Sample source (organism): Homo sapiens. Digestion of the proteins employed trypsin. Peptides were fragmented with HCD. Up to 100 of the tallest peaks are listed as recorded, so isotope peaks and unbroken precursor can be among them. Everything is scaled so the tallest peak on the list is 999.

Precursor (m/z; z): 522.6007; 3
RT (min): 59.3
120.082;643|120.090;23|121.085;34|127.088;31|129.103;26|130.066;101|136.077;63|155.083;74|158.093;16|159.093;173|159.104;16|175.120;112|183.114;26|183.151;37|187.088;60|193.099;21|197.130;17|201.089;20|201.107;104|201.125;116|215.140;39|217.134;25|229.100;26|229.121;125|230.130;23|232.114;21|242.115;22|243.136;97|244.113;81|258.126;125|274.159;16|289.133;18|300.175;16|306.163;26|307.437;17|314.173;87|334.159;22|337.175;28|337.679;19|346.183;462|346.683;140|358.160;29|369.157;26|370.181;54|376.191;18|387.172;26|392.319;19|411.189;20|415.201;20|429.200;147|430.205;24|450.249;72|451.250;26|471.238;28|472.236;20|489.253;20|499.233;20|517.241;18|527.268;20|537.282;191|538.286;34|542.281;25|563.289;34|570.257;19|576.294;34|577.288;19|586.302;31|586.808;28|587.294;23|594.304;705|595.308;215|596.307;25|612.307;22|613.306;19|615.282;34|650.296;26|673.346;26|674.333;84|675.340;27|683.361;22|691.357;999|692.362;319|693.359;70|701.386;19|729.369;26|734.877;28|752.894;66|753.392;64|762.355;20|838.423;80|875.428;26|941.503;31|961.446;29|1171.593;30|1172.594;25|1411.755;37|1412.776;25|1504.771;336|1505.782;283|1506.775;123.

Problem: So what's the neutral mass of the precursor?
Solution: The calculation (m/z − 1.00728) × 3 returns 1564.780 Da.

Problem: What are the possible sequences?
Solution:
  LDLEAWFPGSGAFR, probability 99%

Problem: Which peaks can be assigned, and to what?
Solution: immonium F at 120.082; immonium F isotope at 121.085; internal PG-CO at 127.088; internal PG at 155.083; y1-NH3 at 158.093; immonium W at 159.093; y1 at 175.120; internal EA at 201.089; a2 at 201.125; internal LE-CO at 215.140; b2 at 229.121; internal AW-CO at 230.130; internal PGS at 242.115; internal LE at 243.136; internal AW at 258.126; internal WF-CO at 306.163; internal LEA at 314.173; internal WF at 334.159; y7-H2O++ at 337.175; y7-H2O++ isotope at 337.679; y7++ at 346.183; y7++ isotope at 346.683; internal EAW-H2O at 369.157; internal EAW at 387.172; internal DLEA at 429.200; internal DLEA isotope at 430.205; y4 at 450.249; y4 isotope at 451.250; internal PGSGAF at 517.241; y5 at 537.282; y5 isotope at 538.286; b5 at 542.281; y6-H2O at 576.294; y6 at 594.304; y6 isotope at 595.308; y6 2nd isotope at 596.307; y7-H2O at 673.346; y7-NH3 at 674.333; y7-NH3 isotope at 675.340; y7 at 691.357; y7 isotope at 692.362; y7 2nd isotope at 693.359; y8 at 838.423; b7 at 875.428

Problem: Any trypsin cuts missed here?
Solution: None present.

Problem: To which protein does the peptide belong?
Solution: Serine--tRNA ligase, cytoplasmic (SARS1, P49591), residues 377 to 390.

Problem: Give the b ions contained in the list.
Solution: b2, b5 and b7.